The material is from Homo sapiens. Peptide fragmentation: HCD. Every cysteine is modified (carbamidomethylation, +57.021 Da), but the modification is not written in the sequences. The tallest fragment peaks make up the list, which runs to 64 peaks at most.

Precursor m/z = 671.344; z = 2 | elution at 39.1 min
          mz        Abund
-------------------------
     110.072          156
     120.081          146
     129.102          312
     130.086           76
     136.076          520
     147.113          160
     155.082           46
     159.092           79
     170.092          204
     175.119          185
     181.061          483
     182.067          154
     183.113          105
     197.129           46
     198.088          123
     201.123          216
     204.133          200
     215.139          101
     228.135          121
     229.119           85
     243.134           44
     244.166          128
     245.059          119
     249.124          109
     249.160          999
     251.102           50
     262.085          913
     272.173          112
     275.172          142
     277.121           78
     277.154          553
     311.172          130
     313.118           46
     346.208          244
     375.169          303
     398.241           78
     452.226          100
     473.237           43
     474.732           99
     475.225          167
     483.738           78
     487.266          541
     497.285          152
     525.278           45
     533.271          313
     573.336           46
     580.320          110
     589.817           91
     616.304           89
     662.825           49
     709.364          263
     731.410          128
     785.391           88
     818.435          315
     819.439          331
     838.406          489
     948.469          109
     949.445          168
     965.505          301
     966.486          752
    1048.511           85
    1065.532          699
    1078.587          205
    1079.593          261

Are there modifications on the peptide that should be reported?
None to report.

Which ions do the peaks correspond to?
175.119 -> y1 | 452.226 -> y3 | 580.320 -> y4 | 709.364 -> y5 | 838.406 -> y6 | 483.738 -> y7++ | 1065.532 -> y8 | 533.271 -> y8++ | 589.817 -> y9++ | 277.154 -> b2 | 949.445 -> y7-NH3 | 474.732 -> y7-H2O++ | 475.225 -> y7-NH3++ | 1048.511 -> y8-NH3 | 616.304 -> b5-NH3 | 249.160 -> a2 | 662.825 -> precursor-NH3++ | 136.076 -> immonium Y

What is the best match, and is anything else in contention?
- YIVQEEKNYR, 0.99

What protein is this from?
Collectin-10 (COLEC10, Q9Y6Z7), residues 161 to 170.

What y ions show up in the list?
y1, y3, y4, y5, y6, y7, y8 and y9.

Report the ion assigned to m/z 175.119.
m/z 175.119 = y1; the last residue (R), charge 1+.

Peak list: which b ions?
b2.